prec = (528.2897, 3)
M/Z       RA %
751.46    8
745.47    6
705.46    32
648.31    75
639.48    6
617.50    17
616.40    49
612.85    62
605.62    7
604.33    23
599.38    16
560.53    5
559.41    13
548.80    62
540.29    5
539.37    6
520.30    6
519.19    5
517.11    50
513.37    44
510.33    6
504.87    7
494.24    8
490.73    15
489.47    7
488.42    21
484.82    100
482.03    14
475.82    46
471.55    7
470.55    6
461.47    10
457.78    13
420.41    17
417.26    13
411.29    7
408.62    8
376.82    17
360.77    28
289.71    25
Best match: K[TMT6plex]VFFSEGAQANR (strong)
Formula: C68[13C]4H112N19[15N]O20
Calculated mass: 1581.8466 Da
Mass error: +0.4 ppm
Explained intensity: 34%
Bonds covered: 7 of 11
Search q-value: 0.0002
Protein's organism: Mus musculus
Precursor neutral mass: 1581.847 Da
Residues the ladder does not order: K1-F3, Q9-A10, N11-R12
Ions assigned: 488.42 y4+, 559.41 y5+, 616.40 y6+, 745.47 y7+, 490.73 y9++, 751.46 b4+, 548.80 b8++, 648.31 b10++, 599.38 y6-NH3+, 489.47 y4+ isotope, 560.53 y5+ isotope, 617.50 y6+ isotope

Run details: The biological material was derived from Mus musculus. Recorded for this sample: strain: C2C12; material: myoblast cells; treatment: APEX-galectin-1 proximity labeling; extract: streptavidin enrichment of biotinylated proteins. enzyme=trypsin. Measured on Orbitrap Fusion (CID). Fragment masses are of low resolution, good to about 0.5 m/z.